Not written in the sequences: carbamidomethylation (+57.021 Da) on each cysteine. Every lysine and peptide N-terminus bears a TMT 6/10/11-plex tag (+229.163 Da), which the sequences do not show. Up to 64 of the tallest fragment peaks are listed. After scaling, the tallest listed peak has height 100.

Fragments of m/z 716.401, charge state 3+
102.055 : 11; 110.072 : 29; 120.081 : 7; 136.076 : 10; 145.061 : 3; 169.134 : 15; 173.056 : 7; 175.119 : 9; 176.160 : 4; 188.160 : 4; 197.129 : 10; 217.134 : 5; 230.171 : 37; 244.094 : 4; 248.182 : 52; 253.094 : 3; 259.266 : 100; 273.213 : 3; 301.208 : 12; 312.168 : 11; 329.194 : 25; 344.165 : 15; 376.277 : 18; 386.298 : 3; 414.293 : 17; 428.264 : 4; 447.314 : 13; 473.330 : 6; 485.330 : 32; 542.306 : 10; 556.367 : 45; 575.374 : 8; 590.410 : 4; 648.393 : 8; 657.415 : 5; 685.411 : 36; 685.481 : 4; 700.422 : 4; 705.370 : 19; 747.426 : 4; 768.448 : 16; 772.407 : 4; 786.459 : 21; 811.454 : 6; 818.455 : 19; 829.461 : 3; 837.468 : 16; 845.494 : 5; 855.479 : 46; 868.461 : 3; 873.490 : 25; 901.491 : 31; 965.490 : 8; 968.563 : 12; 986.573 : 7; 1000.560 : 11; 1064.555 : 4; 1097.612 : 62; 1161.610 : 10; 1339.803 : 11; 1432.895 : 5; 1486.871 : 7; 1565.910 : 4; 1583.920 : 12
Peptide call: AIAAETSLPVM(+15.99)LYNVPGR - fairly high
PTMs: oxidation on M11
Monoisotopic mass: 2146.1659 Da
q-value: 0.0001
Protein: 4-hydroxy-tetrahydrodipicolinate synthase (dapA, Q04796)
Location: 122-139
Protein's organism: Bacillus subtilis
What each peak is:
175.119,y_1
329.194,y_3
428.264,y_4
542.306,y_5
705.370,y_6
818.455,y_7
965.490,y_8
1064.555,y_9
1161.610,y_10
301.208,b_1
414.293,b_2
485.330,b_3
556.367,b_4
685.411,b_5
786.459,b_6
873.490,b_7
986.573,b_8
312.168,y_3-NH3
901.491,y_8-CH4SO
1000.560,y_9-CH4SO
1097.612,y_10-CH4SO
768.448,b_6-H2O
855.479,b_7-H2O
968.563,b_8-H2O
273.213,a_1
386.298,a_2
657.415,a_5
845.494,a_7
169.134,internal PV-CO
197.129,internal PV
344.165,internal PVM(+15.99)
102.055,immonium E
136.076,immonium Y
230.171,whole tag

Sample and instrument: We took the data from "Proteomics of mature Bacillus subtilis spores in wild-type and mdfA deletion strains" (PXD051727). Organism(s): Bacillus subtilis PY79. Experimental condition: strain: PY79; material: mature spores; extract: high pH reversed-phase peptide fraction; fraction: 6. The digesting enzyme was trypsin. Instrument = Orbitrap Fusion.